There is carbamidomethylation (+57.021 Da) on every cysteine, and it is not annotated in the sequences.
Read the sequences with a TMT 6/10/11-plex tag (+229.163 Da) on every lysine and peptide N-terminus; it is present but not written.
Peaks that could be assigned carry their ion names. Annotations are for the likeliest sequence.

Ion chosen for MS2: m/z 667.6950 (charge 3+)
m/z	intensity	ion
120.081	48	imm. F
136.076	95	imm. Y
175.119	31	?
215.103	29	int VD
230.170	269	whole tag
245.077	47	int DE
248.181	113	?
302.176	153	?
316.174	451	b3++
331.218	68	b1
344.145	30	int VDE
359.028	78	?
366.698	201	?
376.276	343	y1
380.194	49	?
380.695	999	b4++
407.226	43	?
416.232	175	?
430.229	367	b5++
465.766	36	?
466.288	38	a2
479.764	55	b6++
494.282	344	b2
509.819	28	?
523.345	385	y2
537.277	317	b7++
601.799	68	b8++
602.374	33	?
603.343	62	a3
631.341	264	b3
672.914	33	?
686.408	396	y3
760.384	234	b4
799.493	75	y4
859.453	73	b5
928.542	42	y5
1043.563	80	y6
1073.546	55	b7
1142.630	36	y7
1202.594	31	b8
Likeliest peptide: TYHEVVDEIYFK 99%
Formula: C89[13C]8H143N17[15N]2O26; Bond coverage: 11 of 11; Protein: Pre-mRNA-splicing factor 38B (PRPF38B, Q5VTL8); Location: 81-92; Species: Homo sapiens; Observed mass: 2000.063 Da; Order not fixed by the main ion series: none

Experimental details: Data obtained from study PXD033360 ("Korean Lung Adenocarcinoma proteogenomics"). Source organism: Homo sapiens. Experimental condition: material: lung tissue; clinical group: never-smoker lung adenocarcinoma without EGFR or ALK alteration; extract: tryptic peptides, high-pH reversed-phase fraction, global proteome; fraction: 10. Protease: trypsin. Recorded with HCD fragmentation (instrument: Q Exactive).